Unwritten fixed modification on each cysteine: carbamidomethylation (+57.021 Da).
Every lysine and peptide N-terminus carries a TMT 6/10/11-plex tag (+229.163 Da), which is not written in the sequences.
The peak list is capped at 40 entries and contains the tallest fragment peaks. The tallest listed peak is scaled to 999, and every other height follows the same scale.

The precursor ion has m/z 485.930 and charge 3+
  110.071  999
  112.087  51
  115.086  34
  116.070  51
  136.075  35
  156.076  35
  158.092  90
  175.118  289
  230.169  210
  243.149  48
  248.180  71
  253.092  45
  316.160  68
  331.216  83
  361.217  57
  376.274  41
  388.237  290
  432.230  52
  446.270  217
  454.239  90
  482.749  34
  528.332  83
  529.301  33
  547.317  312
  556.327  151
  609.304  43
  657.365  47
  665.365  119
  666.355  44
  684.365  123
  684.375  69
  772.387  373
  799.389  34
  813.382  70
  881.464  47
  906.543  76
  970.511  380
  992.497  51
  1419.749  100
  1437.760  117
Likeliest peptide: TGPATDHTLGTR
ID confidence: 99%
PTMs: only the fixed ones
Theoretical neutral mass: 1454.7680 Da
Share of listed intensity explained: 59%
Protein match: Uncharacterized protein (NEMVEDRAFT_v1g198667, A7RL30)
Specificity: one end was not made by the enzyme
Marked peaks:
110.071	imm H
547.317	y5+
388.237	b2+
175.118	y1+
446.270	y4+
230.169	tag ion
556.327	b4+
158.092	y1-NH3+
331.216	b1+
528.332	a4+
684.375	y6+
316.160	y3-NH3+
992.497	b8-H2O+
112.087	imm R-NH3
253.092	internal-DH
529.301	y5-H2O+

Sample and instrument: Taxonomy: Nematostella vectensis. Sample details: material: decellularized mesoglea (extracellular matrix). The digestion used trypsin. Acquired on Q Exactive.